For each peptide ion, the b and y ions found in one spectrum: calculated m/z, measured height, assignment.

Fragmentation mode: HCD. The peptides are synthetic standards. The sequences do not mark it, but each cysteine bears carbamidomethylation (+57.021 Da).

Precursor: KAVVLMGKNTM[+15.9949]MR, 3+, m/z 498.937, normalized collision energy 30
175.119 : 70 y1+
200.139 : 16 b2+
299.208 : 15 b3+
350.215 : 5 b7++
398.276 : 9 b4+
427.205 : 16 y7++
453.195 : 14 y3+
492.725 : 25 y8++
511.360 : 19 b5+
549.267 : 48 y9++
554.242 : 29 y4+
595.325 : 14 b11++
598.801 : 53 y10++
648.335 : 77 y11++
668.285 : 53 y5+
683.854 : 100 y12++
699.422 : 7 b7+
853.402 : 24 y7+
984.442 : 16 y8+

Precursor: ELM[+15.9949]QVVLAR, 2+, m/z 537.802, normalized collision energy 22
175.119 : 15 y1+
243.134 : 8 b2+
246.156 : 33 y2+
343.221 : 1 y6++
359.240 : 73 y3+
390.169 : 9 b3+
416.739 : 61 y7++
458.309 : 100 y4+
473.281 : 7 y8++
518.228 : 3 b4+
557.377 : 35 y5+
617.296 : 8 b5+
685.436 : 52 y6+
716.365 : 5 b6+
829.449 : 2 b7+
832.471 : 16 y7+
900.486 : 1 b8+

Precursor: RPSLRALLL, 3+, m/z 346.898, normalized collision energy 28
132.102 : 52 y1+
245.186 : 3 y2+
305.693 : 21 b5++
341.211 : 41 b6++
397.753 : 100 b7++
454.295 : 59 b8++
794.500 : 5 b7+

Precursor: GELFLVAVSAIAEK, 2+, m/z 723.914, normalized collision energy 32
147.113 : 7 y1+
187.071 : 32 b2+
276.155 : 6 y2+
300.155 : 69 b3+
347.193 : 28 y3+
447.224 : 25 b4+
460.277 : 12 y4+
531.314 : 12 y5+
560.308 : 11 b5+
618.346 : 37 y6+
659.376 : 7 b6+
717.414 : 38 y7+
730.413 : 5 b7+
788.451 : 96 y8+
887.520 : 100 y9+
1000.604 : 60 y10+
1147.672 : 28 y11+
1260.756 : 2 y12+

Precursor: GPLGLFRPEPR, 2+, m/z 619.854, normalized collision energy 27
175.119 : 6 y1+
268.166 : 3 b3+
272.172 : 100 y2+
325.187 : 1 b4+
438.271 : 1 b5+
498.267 : 7 y4+
542.817 : 1 y9++
741.441 : 4 b7+
838.493 : 1 b8+
967.536 : 85 b9+
1064.589 : 2 b10+

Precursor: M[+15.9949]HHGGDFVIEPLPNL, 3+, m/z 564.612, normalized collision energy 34
132.102 : 11 y1+
246.145 : 21 y2+
285.102 : 3 b2+
326.119 : 12 b6++
343.198 : 100 y3+
399.653 : 31 b7++
422.160 : 7 b3+
449.187 : 46 b8++
456.282 : 2 y4+
479.182 : 1 b4+
505.729 : 19 b9++
536.203 : 1 b5+
553.334 : 5 y5+
570.251 : 22 b10++
618.777 : 8 b11++
651.230 : 16 b6+
682.377 : 1 y6+
798.299 : 39 b7+
897.367 : 70 b8+
1010.451 : 16 b9+
1139.494 : 21 b10+
1349.631 : 2 b12+